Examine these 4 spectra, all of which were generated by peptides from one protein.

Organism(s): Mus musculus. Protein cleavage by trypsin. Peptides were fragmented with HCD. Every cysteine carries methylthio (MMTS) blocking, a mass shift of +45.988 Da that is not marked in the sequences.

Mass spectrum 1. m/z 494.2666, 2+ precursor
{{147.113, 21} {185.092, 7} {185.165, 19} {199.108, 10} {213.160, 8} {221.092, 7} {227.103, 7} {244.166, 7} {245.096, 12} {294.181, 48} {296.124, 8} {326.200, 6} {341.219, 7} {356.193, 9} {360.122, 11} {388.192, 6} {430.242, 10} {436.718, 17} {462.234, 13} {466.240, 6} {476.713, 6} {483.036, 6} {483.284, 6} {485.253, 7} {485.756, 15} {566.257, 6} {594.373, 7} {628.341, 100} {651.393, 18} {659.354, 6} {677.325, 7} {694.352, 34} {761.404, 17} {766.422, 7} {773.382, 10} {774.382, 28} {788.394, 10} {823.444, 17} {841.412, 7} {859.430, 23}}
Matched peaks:
y1 +K 147.113
y2 +F 294.181
y5 +HLD 659.354
y6 +E 788.394
y7 +A 859.430
b4 466.240
b6 +LD 694.352
b6-NH3 677.325
p-NH3^2+ 485.756
Leading candidate: KAEHLDFK
Match confidence: confident
Likely also present: YGDGPRPPK (2+), giving b2 221.092, y2 244.166, y3 341.219, y5 594.373, y6 651.393, y7 766.422, y8 823.444

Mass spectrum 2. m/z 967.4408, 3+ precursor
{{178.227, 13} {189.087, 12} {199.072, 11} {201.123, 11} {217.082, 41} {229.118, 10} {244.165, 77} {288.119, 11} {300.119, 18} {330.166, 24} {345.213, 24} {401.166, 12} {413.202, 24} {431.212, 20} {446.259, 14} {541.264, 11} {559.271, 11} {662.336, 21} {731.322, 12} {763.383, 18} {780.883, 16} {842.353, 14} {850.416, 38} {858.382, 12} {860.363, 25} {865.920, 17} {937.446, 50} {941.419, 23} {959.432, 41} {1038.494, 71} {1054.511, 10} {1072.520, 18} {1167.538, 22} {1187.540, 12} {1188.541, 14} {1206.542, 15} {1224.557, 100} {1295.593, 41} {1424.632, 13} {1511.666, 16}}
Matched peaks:
y2 +PK 244.165
y3 +T 345.213
y4 +T 446.259
y6 +SE 662.336
y7 +T 763.383
y8 +S 850.416
y9 +S 937.446
y10 +T 1038.494
y11 +E 1167.538
y12 +G 1224.557
y13 +A 1295.593
y14 +E 1424.632
y15 +S 1511.666
b2 +TD 217.082
b3 +L 330.166
b4 +T 431.212
b5 +Q 559.271
b7 +GD 731.322
b8 +E 860.363
b9 +V 959.432
b10 +I 1072.520
b11 +D 1187.540
y12-H2O 1206.542
b2-H2O 199.072
b4-H2O 413.202
b5-H2O 541.264
b8-H2O 842.353
b9-H2O 941.419
b10-H2O 1054.511
a2 189.087
internal DL-CO 201.123
internal DL 229.118
internal SEA 288.119
internal GDEV 401.166
b11 isotope 1188.541
Leading candidate: TDLTQGDEVIDTTSEAGETSSTSETTPK
Match confidence: confident

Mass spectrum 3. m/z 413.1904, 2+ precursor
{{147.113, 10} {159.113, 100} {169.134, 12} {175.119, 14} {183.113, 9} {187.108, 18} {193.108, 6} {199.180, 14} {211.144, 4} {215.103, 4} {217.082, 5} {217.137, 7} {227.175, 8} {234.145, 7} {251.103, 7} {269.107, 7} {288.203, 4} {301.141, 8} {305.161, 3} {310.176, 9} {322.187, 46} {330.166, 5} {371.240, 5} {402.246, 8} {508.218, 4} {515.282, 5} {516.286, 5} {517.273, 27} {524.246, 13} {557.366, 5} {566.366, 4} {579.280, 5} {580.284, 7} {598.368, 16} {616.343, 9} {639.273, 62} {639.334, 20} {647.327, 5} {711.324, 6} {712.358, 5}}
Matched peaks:
y1 +R 175.119
y2 +F 322.187
y4 +SD 524.246
y5 +D 639.273
b2 +SV 187.108
y2-NH3 305.161
a2 159.113
internal VD 215.103
Leading candidate: SVDSDFR
Match confidence: fairly confident

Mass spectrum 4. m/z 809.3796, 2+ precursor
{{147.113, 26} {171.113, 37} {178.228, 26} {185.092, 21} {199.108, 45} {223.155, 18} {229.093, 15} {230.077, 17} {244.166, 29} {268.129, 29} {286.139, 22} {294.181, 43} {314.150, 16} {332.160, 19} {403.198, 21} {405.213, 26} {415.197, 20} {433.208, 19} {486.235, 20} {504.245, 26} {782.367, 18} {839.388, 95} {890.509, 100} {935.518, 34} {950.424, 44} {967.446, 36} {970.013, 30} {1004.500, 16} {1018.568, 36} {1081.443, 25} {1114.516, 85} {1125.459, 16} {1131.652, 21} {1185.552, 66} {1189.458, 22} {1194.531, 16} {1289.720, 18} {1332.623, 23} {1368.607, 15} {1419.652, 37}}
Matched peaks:
y1 +K 147.113
y2 +F 294.181
y7 782.367
y8 +G 839.388
y9 +Q 967.446
y10 +F 1114.516
y11 +A 1185.552
y12 +F 1332.623
y13 +S 1419.652
b2 +TP 199.108
b3 +S 286.139
b4 +F 433.208
b5 +A 504.245
y3-H2O 405.213
y9-NH3 950.424
b3-H2O 268.129
b4-H2O 415.197
b5-H2O 486.235
a2 171.113
internal PS 185.092
internal PSF-H2O 314.150
internal PSF 332.160
internal PSFA 403.198
Leading candidate: TPSFAFQGGSNTEFK
Match confidence: confident
Likely also present: VTQGTLQPTLYQIR (2+), giving y7 890.509, y8 1018.568, y9 1131.652, y11 1289.720

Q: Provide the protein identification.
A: E3 SUMO-protein ligase RanBP2 (Ranbp2, Q9ERU9).